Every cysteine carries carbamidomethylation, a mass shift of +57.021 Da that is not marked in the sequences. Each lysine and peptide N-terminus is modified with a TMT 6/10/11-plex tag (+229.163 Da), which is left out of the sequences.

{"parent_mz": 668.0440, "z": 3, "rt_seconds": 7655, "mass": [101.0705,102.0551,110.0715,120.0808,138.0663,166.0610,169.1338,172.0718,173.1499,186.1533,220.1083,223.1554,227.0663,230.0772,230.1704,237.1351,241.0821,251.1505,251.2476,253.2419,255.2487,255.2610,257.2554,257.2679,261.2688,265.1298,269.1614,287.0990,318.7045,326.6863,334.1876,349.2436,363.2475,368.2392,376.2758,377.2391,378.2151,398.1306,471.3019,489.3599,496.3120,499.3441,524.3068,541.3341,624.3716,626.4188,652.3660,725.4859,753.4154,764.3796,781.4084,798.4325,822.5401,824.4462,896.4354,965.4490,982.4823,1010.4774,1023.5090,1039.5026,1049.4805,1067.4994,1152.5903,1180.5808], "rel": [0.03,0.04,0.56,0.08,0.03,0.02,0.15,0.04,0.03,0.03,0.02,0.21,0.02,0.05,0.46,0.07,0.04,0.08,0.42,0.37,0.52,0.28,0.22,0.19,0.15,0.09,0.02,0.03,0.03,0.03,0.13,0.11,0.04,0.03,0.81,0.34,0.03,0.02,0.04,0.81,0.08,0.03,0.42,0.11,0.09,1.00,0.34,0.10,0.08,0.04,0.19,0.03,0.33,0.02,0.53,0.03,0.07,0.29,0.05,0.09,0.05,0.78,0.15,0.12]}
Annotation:
ion	m/z
y1	376.2758
y2	489.3599
y3	626.4188
y4	725.4859
y4++	363.2475
y5	822.5401
b1	377.2391
b2	524.3068
b3	652.3660
b4	781.4084
b5	896.4354
b6	1010.4774
b7	1067.4994
b8	1180.5808
b4-NH3	764.3796
b7-H2O	1049.4805
a1	349.2436
a2	496.3120
a3	624.3716
a4	753.4154
a6	982.4823
a7	1039.5026
a8	1152.5903
int. NG	172.0718
int. HI-CO	223.1554
int. DN	230.0772
int. VH	237.1351
int. HI	251.1505
int. DNG	287.0990
int. PVH	334.1876
imm. Q	101.0705
imm. E	102.0551
imm. H	110.0715
imm. F	120.0808
cleaved tag	230.1704
Likeliest peptide: FFQEDNGLPVHIK
How sure: very strong, 99%
Could also be: none in contention
Mods: only the fixed ones
Formula: C88[13C]8H146N20[15N]2O24
Explained intensity: 74%
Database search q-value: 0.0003
Protein: Cytochrome c oxidase subunit 7A1, mitochondrial (A0A3Q2FM07)
Position in protein: 32-44
Taxon: Cyprinodon variegatus
Observed mass: 2001.110 Da

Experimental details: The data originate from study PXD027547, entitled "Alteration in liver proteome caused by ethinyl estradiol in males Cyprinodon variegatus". The material is from Cyprinodon variegatus. Sample conditions: run type: fraction series; material: liver; sex: male; TMT mix: 5 ethinyl estradiol 100 ng/L pools and 5 solvent control (DMSO) pools; time: 7 days exposure. Protease used: trypsin. Analysis was carried out on LTQ Orbitrap Elite.